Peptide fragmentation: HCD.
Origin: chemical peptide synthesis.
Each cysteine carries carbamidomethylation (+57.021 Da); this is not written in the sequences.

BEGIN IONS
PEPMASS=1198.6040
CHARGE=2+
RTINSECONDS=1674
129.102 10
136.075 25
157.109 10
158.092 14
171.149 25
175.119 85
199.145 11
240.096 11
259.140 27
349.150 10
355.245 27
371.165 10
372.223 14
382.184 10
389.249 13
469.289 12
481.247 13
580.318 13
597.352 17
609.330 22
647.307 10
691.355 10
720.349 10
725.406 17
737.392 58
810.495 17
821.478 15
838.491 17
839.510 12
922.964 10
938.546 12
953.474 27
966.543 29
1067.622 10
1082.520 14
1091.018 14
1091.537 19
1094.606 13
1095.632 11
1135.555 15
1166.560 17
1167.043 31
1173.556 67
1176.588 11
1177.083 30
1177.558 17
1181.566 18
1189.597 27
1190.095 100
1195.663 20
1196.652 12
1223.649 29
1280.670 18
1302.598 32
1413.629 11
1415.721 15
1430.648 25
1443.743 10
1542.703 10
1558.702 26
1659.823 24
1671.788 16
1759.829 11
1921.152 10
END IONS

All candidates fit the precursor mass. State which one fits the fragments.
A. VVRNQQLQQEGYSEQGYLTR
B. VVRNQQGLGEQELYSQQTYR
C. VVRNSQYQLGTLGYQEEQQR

Final answer: A, VVRNQQLQQEGYSEQGYLTR. Series b and y, matched ions: 23 for A, 7 for B and 4 for C.

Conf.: 99%
Fragment assignments:
* 136.075 = imm. Y
* 157.109 = y1-18
* 158.092 = y1-17
* 171.149 = a2
* 175.119 = y1
* 199.145 = b2
* 259.140 = y2-17
* 349.150 = int(QGY)
* 355.245 = b3
* 371.165 = int(NQQ)
* 372.223 = y3-17
* 389.249 = y3
* 469.289 = b4
* 580.318 = b5-17
* 597.352 = b5
* 609.330 = y5
* 725.406 = b6
* 737.392 = y6
* 810.495 = a7
* 821.478 = b7-17
* 838.491 = b7
* 922.964 = b16^2
* 953.474 = y8
* 966.543 = b8
* 1091.018 = y18-17^2
* 1094.606 = b9
* 1173.556 = y10
* 1189.597 = parent-18^2
* 1190.095 = parent-17^2
* 1195.663 = a10
* 1223.649 = b10
* 1280.670 = b11
* 1302.598 = y11
* 1413.629 = y12-17
* 1430.648 = y12
* 1443.743 = b12
* 1558.702 = y13
* 1659.823 = b14
* 1671.788 = y14